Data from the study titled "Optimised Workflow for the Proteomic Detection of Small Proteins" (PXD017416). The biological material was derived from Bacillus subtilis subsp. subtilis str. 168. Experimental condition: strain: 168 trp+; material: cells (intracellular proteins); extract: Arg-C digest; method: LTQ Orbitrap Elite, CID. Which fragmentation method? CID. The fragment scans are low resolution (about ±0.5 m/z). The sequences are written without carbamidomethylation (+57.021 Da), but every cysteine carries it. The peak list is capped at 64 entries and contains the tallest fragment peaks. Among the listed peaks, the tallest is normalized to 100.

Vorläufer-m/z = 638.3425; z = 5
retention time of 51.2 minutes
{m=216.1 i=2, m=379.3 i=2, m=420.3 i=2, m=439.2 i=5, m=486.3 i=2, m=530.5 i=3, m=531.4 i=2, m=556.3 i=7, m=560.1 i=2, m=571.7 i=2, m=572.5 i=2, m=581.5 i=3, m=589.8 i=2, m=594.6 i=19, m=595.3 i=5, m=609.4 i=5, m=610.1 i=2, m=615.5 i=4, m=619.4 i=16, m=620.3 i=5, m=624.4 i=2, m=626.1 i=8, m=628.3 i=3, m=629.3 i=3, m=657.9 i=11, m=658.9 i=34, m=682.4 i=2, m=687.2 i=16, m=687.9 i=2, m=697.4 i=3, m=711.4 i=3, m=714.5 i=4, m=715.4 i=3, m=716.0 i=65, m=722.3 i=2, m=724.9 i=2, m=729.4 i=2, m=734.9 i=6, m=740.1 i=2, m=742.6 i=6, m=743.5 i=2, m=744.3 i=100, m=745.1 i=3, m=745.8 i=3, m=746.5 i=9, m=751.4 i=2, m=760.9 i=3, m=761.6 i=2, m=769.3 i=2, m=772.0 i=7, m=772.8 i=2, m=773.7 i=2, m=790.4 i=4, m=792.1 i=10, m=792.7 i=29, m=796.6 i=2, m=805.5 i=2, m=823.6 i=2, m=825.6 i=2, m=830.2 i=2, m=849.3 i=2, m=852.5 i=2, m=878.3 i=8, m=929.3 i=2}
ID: NTLDISAVPILKQETHLPVFVDVTHSTGR, very strong, 98%
Modified residues: none; Elemental formula: C142H231N39O44; Share of listed intensity explained: 7%; Bonds covered: 2 of 28; Protein match: Protein AroA(G) (aroA, P39912); Location: 272-300; Protein's organism: Bacillus subtilis; Precursor neutral mass: 3186.676 Da; Order taken from the database: N1-T2, L3-V8, P9-R29
Assigned peaks:
216.1 b2
657.9 y12^2+ or b18^3+
792.1 y21^3+
878.3 y24^3+ or b24^3+